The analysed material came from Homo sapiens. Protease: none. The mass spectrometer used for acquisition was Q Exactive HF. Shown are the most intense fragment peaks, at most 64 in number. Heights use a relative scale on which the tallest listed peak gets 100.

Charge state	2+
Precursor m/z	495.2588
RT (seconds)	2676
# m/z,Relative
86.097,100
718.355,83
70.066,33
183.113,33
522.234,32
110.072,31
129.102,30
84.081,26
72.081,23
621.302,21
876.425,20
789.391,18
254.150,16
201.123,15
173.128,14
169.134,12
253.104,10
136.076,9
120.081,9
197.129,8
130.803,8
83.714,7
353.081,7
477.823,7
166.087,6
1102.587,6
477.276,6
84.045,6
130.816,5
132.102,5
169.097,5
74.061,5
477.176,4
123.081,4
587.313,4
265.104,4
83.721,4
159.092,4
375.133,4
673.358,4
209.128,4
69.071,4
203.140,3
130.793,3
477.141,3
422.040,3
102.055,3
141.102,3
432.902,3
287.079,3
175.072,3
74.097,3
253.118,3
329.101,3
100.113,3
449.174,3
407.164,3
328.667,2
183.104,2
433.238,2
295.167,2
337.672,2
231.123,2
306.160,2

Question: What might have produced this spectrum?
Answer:
- ISAPVSERM	0.99

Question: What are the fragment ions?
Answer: 86.097 imm. L/I | 718.355 y6 | 70.066 imm. P | 183.113 b2-18 | 522.234 y4 | 72.081 imm. V | 621.302 y5 | 876.425 y8 | 789.391 y7 | 254.150 b3-18 | 201.123 b2 | 173.128 a2 | 169.134 internal-PV-28 | 253.104 y4-17^2 | 197.129 internal-PV | 84.045 imm. E-18 | 169.097 internal-AP | 102.055 imm. E | 141.102 internal-AP-28 | 306.160 y2

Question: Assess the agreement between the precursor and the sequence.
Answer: Theoretical m/z = 495.2579, thus error = +1.9 ppm.

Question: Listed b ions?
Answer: b2.

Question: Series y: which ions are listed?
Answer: y2, y4, y5, y6, y7 and y8.